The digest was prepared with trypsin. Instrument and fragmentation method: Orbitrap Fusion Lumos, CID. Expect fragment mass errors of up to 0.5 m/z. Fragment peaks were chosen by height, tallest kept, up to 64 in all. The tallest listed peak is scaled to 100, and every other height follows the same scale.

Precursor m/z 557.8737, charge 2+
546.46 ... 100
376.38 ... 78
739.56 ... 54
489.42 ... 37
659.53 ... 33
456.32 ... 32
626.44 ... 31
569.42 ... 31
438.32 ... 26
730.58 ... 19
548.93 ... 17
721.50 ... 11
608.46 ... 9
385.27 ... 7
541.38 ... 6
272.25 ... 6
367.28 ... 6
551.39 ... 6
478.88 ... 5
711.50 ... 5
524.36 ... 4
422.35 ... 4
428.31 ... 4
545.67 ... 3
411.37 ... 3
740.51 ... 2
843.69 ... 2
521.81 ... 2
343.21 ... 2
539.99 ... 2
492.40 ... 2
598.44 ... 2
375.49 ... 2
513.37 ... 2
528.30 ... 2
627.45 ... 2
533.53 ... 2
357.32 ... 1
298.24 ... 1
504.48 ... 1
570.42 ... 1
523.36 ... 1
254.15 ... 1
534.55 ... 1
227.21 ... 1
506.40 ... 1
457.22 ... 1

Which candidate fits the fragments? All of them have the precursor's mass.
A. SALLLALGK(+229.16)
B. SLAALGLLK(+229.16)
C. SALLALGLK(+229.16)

C - SALLALGLK(+229.16). b and y ions with a match: 10 for A, 11 for B and 14 for C.

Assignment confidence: confident, 99%
Matched peaks: 546.46 [y3+], 376.38 [y1+], 739.56 [b8+], 489.42 [y2+], 659.53 [y4+], 456.32 [b5+], 626.44 [b7+], 569.42 [b6+], 438.32 [b5-H2O+], 730.58 [y5+], 548.93 [parent-H2O++], 721.50 [b8-H2O+], 608.46 [b7-H2O+], 385.27 [b4+], 541.38 [a6+], 272.25 [b3+], 367.28 [b4-H2O+], 551.39 [b6-H2O+], 478.88 [y7++], 711.50 [a8+], 422.35 [y6++], 428.31 [a5+], 740.51 [b8+ isotope], 843.69 [y6+], 627.45 [b7+ isotope], 570.42 [b6+ isotope], 457.22 [b5+ isotope]